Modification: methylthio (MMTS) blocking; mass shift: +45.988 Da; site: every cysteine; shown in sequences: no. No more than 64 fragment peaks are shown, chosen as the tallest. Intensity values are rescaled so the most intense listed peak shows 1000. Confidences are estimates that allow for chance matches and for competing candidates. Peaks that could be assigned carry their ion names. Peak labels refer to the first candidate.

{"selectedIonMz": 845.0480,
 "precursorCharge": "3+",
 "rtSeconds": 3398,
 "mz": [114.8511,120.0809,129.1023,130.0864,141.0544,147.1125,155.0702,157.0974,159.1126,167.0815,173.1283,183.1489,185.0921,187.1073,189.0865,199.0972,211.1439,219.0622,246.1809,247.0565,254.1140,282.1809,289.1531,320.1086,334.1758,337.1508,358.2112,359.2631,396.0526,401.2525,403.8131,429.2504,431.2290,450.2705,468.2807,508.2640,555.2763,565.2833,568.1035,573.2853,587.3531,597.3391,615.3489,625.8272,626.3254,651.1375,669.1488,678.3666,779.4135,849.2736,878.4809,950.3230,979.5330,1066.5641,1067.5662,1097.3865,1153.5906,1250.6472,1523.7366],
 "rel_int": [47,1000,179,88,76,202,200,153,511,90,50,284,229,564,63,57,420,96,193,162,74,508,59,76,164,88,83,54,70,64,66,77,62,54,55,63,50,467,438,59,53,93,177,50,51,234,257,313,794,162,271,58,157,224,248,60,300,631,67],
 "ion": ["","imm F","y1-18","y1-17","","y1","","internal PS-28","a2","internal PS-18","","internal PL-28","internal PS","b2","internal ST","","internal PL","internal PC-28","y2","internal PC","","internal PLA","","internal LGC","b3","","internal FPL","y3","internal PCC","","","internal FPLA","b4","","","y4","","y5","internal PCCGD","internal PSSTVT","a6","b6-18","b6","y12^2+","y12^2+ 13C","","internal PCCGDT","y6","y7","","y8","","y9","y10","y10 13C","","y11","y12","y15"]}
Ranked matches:
1) SVFPLAPCCGDTPSSTVTLGCLVK | near certain, 99%
Modifications: only the fixed ones; Residues the ladder does not order: S1-V2, L5-A6, P7-C9, G10-T12

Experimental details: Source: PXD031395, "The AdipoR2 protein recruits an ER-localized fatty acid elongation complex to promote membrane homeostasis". Organisms in this study: Caenorhabditis elegans and Homo sapiens. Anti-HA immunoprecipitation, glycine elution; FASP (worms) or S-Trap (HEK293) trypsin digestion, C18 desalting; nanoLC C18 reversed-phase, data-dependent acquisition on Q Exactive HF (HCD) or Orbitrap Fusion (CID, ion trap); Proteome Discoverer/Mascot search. Conditions of this sample: strain: HEK293; material: cells; extract: anti-HA immunoprecipitate; method: Q Exactive HF, HCD. Digestion: trypsin. The method of fragmentation was HCD.